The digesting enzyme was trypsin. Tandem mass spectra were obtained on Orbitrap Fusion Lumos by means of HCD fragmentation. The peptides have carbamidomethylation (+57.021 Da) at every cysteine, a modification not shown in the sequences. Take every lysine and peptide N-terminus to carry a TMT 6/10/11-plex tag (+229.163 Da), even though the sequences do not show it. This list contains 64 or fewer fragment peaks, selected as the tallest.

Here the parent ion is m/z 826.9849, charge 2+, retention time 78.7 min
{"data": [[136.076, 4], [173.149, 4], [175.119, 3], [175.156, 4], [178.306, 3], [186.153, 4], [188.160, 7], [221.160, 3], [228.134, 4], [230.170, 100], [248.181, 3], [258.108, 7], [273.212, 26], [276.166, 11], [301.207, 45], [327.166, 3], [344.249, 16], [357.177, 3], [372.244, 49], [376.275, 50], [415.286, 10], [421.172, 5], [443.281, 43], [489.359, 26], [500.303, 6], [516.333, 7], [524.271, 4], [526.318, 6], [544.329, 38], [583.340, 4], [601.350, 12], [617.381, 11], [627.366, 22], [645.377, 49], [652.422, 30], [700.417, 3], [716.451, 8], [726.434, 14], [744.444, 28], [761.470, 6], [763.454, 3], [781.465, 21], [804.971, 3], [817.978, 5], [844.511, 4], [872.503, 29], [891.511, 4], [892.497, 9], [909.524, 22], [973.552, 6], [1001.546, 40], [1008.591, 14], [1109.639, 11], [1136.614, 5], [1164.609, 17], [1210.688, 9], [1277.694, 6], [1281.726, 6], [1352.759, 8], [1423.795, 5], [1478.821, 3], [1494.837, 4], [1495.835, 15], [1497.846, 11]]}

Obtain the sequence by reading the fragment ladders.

The uncharged mass of the precursor at m/z 826.9849 (2+) is 1651.955 Da.

y series, reading in from the C-terminus, initial value water plus a proton (19.018):
y1 376.275: +357.257 = K(+229.16)
y2 489.359: +113.084 = L/I
y3 652.422: +163.063 = Y
y4 781.465: +129.043 = E
y5 909.524: +128.059 = Q
y6 1008.591: +99.067 = V
y7 1109.639: +101.048 = T
y8 1210.688: +101.049 = T
y9 1281.726: +71.038 = A
y10 1352.759: +71.033 = A
From the final y ion to the whole peptide (MH+): 300.20 = A with the terminal +229.16

Start at 1.007 (a proton) and follow the b series from the N-terminus:
b1 301.207: +300.200 = A with the terminal +229.16
b2 372.244: +71.037 = A
b3 443.281: +71.037 = A
b4 544.329: +101.048 = T
b5 645.377: +101.048 = T
b6 744.444: +99.067 = V
b7 872.503: +128.059 = Q
b8 1001.546: +129.043 = E
b9 1164.609: +163.063 = Y
b10 1277.694: +113.085 = L/I
Between the last b ion and the whole peptide (MH+ - H2O): 357.26 = K(+229.16)

The assignment is AAATTVQEYLK, and calculation gives its mass as 1651.955 Da. The masses do not tell L from I, so that choice is not read from the ladders.

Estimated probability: 99%
Assigned peaks: cleaved tag (230.170), y1 (376.275), b2 (372.244), b5 (645.377), b1 (301.207), b3 (443.281), b8 (1001.546), b4 (544.329), y3 (652.422), b7 (872.503), b6 (744.444), y2 (489.359), a1 (273.212), y5 (909.524), b5-H2O (627.366), y4 (781.465), b9 (1164.609), a2 (344.249), b6-H2O (726.434), y6 (1008.591), a5 (617.381), y7 (1109.639), a3 (415.286), y5-NH3 (892.497), y8 (1210.688), y10 (1352.759), a6 (716.451), a4 (516.333), QE internal (258.108), y9 (1281.726), a8 (973.552), b10 (1277.694), b4-H2O (526.318), QEY internal (421.172), a9 (1136.614), p-H2O++ (817.978), y5-H2O (891.511), imm. Y (136.076), VQ internal (228.134), a7 (844.511), y4-H2O (763.454), VQE internal (357.177)